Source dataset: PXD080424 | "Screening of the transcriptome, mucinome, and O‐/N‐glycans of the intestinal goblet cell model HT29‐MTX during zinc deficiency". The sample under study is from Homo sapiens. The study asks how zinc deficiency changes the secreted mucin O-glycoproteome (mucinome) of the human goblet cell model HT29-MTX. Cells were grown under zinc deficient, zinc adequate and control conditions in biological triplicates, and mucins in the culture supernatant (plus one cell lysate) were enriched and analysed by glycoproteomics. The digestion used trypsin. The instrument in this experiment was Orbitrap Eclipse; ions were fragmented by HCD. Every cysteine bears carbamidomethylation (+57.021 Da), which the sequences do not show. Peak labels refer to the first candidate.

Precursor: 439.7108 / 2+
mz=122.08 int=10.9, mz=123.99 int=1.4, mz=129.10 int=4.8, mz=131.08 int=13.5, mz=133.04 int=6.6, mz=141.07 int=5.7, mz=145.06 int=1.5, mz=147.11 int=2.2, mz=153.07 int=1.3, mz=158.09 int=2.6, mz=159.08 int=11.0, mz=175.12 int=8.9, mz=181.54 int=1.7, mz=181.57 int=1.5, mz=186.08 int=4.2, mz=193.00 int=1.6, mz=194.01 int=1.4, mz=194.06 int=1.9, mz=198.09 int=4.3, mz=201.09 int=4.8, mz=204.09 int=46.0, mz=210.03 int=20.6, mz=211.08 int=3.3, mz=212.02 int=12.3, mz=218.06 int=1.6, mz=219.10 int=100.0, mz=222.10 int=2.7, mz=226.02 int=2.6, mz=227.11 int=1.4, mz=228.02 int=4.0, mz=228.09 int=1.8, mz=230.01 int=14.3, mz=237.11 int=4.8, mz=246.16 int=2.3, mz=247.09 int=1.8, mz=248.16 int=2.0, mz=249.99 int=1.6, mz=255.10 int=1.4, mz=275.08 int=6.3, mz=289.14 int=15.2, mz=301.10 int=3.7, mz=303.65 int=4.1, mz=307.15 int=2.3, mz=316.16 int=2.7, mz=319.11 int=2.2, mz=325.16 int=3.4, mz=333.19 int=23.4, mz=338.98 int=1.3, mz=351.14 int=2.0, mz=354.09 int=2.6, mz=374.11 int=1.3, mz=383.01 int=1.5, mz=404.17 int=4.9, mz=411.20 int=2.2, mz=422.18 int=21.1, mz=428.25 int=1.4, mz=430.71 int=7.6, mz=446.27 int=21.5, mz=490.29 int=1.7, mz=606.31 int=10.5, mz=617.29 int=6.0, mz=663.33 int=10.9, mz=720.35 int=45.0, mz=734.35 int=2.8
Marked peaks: 175.12 -> y(1) +R | 246.16 -> y(2) +A | 333.19 -> y(3) +S | 446.27 -> y(4) +I | 606.31 -> y(5) +C | 303.65 -> y(5)^2 | 663.33 -> y(6) +G | 720.35 -> y(7) +G | 411.20 -> y(8)^2 +T | 159.08 -> b(2) +GT | 158.09 -> y(1)-17 | 316.16 -> y(3)-17 | 141.07 -> b(2)-18 | 198.09 -> b(3)-18 | 255.10 -> b(4)-18 | 131.08 -> a(2) | 430.71 -> precursor-18^2 | 275.08 -> int(GGC) | 133.04 -> imm C(cam)
Top hit: GTGGCISAR
Match probability: 99%
Modifications: only the fixed ones; Theoretical neutral mass: 877.4076 Da; Error: -0.6 ppm; Bond coverage: 8 of 8; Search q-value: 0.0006; Cleavage: one end was not made by the enzyme